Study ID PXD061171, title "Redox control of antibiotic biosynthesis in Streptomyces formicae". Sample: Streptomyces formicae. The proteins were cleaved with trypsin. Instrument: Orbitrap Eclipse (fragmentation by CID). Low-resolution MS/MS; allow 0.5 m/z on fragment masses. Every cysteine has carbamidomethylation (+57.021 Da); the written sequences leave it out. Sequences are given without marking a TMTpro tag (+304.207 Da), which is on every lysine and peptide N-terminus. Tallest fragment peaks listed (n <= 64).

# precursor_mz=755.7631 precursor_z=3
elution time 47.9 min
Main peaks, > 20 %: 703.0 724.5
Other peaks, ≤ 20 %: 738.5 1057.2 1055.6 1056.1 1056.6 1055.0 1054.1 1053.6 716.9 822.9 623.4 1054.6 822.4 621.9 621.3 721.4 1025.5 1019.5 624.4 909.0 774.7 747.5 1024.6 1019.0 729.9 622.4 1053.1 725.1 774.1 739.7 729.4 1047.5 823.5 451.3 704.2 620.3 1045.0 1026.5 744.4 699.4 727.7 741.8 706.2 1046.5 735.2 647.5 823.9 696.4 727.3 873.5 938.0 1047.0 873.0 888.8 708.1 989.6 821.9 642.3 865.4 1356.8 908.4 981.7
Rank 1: SVETSTDKADTAK, confident, 99%
Modified residues: only the fixed ones | Calculated monoisotopic mass: 2264.2681 Da | Precursor error: -0.3 ppm | Intensity explained: 9% | Cleavages seen: 3 of 12 | From protein: Putative lipoprotein (KY5_4782, A0A291QDC5) | Location: 55-67
Fragment annotation: 621.3 -> y6++, 623.4 -> y3, 624.4 -> y3 iso1, 738.5 -> y4, 1024.6 -> b7